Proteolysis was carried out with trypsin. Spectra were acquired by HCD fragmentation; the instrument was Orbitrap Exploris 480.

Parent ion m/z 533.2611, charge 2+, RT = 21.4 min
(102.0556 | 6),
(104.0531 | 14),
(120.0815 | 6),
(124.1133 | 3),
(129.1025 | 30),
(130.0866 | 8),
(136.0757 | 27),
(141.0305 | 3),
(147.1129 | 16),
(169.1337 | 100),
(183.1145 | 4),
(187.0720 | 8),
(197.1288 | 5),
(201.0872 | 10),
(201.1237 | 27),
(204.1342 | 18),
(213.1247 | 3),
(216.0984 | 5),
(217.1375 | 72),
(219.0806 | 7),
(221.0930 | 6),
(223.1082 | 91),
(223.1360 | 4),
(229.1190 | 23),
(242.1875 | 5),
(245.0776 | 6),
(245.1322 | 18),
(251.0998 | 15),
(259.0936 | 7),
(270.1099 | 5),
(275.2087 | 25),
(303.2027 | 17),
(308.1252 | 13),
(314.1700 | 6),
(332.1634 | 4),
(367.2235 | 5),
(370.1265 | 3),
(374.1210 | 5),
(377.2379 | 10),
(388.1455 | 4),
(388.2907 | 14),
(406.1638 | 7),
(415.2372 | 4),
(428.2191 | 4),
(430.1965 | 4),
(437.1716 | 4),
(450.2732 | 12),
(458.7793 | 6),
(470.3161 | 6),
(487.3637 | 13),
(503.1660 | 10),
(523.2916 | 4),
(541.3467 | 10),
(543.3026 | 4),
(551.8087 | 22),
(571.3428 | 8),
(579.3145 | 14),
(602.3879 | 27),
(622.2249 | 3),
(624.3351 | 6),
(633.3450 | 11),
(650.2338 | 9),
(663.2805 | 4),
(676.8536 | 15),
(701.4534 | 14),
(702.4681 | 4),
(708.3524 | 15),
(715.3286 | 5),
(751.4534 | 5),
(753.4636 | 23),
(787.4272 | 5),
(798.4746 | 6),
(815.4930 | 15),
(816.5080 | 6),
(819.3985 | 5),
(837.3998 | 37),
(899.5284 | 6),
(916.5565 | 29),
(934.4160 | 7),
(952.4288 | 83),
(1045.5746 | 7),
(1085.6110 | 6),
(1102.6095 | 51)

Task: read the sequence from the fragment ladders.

Converting the precursor at m/z 533.2611 (2+) to neutral mass gives 1064.508 Da.

Series: y; read from: C-terminus; start: water plus a proton (19.018):
y1 147.1129: +128.0951 = K
y2 204.1342: +57.0213 = G
y3 303.2027: +99.0685 = V
y4 450.2732: +147.0705 = F
y5 579.3145: +129.0413 = E
y6 708.3524: +129.0379 = E
y7 837.3998: +129.0474 = E
y8 952.4288: +115.0290 = D
Delta mass, final y ion to intact peptide (MH+): 113.09 = L/I

Matched to IDEEEFVGK, 1064.503 Da calc. These steps cannot tell L from I.

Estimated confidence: firm
Ion assignments:
mz,ion
147.1129,y1
204.1342,y2
303.2027,y3
450.2732,y4
579.3145,y5
708.3524,y6
837.3998,y7
952.4288,y8
229.1190,b2
129.1025,y1-H2O
130.0866,y1-NH3
819.3985,y7-H2O
934.4160,y8-H2O
201.1237,a2
374.1210,internal-DEE
406.1638,internal-EEF
503.1660,internal-DEEE
102.0556,imm. E
120.0815,imm. F
Looks chimeric with: LMSYGETNVDVIKK [z=3] - b2 245.1322, y2 275.2087, b3 332.1634, y3 388.2907, y4 487.3637, y5 602.3879, y6 701.4534, y10 1102.6095